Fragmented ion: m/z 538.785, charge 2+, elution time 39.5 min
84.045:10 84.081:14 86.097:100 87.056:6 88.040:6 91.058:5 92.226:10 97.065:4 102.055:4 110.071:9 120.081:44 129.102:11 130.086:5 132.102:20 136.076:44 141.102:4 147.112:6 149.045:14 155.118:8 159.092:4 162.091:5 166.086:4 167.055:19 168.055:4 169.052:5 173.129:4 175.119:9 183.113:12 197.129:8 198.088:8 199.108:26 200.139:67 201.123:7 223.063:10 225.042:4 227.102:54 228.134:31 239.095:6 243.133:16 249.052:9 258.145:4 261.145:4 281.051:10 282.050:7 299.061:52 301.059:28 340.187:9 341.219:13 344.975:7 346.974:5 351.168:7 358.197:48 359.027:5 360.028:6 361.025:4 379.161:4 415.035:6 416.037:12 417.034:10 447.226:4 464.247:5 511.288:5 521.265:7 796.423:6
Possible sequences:
  NLIGSAYPEI, probability 99%
Molecular formula: C49H77N11O16
Matched intensity: 52%
Cleavages seen: 6 of 9
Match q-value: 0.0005
Protein match: Endoribonuclease Arlr (Arlr, Q9VZ49)
Residues: 583-592
Species: Drosophila melanogaster
Order taken from the database: N1-L2, G4-A6
Ion assignments: 132.102 -> y1+, 261.145 -> y2+, 358.197 -> y3+, 521.265 -> y4+, 228.134 -> b2+, 341.219 -> b3+, 243.133 -> y2-H2O+, 340.187 -> y3-H2O+, 87.056 -> a1+, 200.139 -> a2+, 199.108 -> internal-PE-CO, 227.102 -> internal-PE, 258.145 -> internal-IGS, 379.161 -> internal-GSAY, 84.045 -> Imm-E-H2O, 86.097 -> Imm-L/I, 102.055 -> Imm-E, 136.076 -> Imm-Y

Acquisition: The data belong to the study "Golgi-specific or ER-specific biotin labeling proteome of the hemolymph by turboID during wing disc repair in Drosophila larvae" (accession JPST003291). Taxonomy: Drosophila melanogaster. Larval hemolymph was collected; biotinylated proteins were captured on NeutrAvidin beads, trypsin-digested and desalted on SDB tips. Peptides ran on EASY-nLC 1200 with a C18 nano column and Q Exactive in data-dependent mode, with label-free quantification. Sample details: material: larval hemolymph; genotype: fat body Mgat2-V5-TurboID (Golgi-targeted); treatment: wing disc ablation. Protease used: trypsin. Which instrument and fragmentation? Q Exactive and HCD.